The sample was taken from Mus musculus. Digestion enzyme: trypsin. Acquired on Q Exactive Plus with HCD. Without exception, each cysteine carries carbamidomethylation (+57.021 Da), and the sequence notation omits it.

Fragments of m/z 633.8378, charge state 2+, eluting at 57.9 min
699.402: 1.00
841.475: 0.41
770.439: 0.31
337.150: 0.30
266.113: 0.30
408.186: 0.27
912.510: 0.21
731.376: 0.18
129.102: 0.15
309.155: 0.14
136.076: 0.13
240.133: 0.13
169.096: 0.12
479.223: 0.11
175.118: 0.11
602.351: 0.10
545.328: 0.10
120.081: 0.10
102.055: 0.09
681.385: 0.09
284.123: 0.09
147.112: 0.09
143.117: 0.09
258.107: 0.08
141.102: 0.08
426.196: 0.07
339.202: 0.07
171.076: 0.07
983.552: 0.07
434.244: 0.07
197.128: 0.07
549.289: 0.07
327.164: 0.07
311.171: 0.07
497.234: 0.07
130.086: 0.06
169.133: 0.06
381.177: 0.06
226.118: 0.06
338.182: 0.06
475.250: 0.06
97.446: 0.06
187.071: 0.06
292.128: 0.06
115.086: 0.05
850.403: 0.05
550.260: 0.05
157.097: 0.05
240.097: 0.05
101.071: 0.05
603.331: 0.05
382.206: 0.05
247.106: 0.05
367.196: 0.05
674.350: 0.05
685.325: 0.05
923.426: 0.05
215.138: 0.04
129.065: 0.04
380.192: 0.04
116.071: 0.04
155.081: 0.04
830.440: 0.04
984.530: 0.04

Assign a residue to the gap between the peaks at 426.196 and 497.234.
Here the gap is 71.038, a match for alanine (A) with its residue mass of 71.037.

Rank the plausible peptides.
EGPAAAAPGPSLTK, probability 0.99

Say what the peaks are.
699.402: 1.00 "y7"
841.475: 0.41 "y9"
770.439: 0.31 "y8"
337.150: 0.30 "b4-H2O"
266.113: 0.30 "b3-H2O"
408.186: 0.27 "b5-H2O"
912.510: 0.21 "y10"
731.376: 0.18 "?"
129.102: 0.15 "y1-H2O"
309.155: 0.14 "?"
136.076: 0.13 "?"
240.133: 0.13 "internal PAA"
169.096: 0.12 "internal PA"
479.223: 0.11 "b6-H2O"
175.118: 0.11 "?"
602.351: 0.10 "y6"
545.328: 0.10 "y5"
120.081: 0.10 "?"
102.055: 0.09 "a1"
681.385: 0.09 "y7-H2O"
284.123: 0.09 "b3"
147.112: 0.09 "y1"
143.117: 0.09 "?"
258.107: 0.08 "?"
141.102: 0.08 "internal PA-CO"
426.196: 0.07 "b5"
339.202: 0.07 "?"
171.076: 0.07 "?"
983.552: 0.07 "y11"
434.244: 0.07 "?"
197.128: 0.07 "internal LT-H2O"
549.289: 0.07 "?"
327.164: 0.07 "?"
311.171: 0.07 "internal PAAA"
497.234: 0.07 "b6"
130.086: 0.06 "y1-NH3"
169.133: 0.06 "?"
381.177: 0.06 "?"
226.118: 0.06 "internal GPA"
338.182: 0.06 "?"
475.250: 0.06 "?"
97.446: 0.06 "?"
187.071: 0.06 "b2"
292.128: 0.06 "?"
115.086: 0.05 "?"
850.403: 0.05 "?"
550.260: 0.05 "b7-H2O"
157.097: 0.05 "?"
240.097: 0.05 "?"
101.071: 0.05 "?"
603.331: 0.05 "?"
382.206: 0.05 "internal PAAAA"
247.106: 0.05 "?"
367.196: 0.05 "?"
674.350: 0.05 "?"
685.325: 0.05 "?"
923.426: 0.05 "?"
215.138: 0.04 "internal LT"
129.065: 0.04 "?"
380.192: 0.04 "?"
116.071: 0.04 "?"
155.081: 0.04 "internal GP"
830.440: 0.04 "?"
984.530: 0.04 "?"

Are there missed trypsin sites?
Zero missed sites.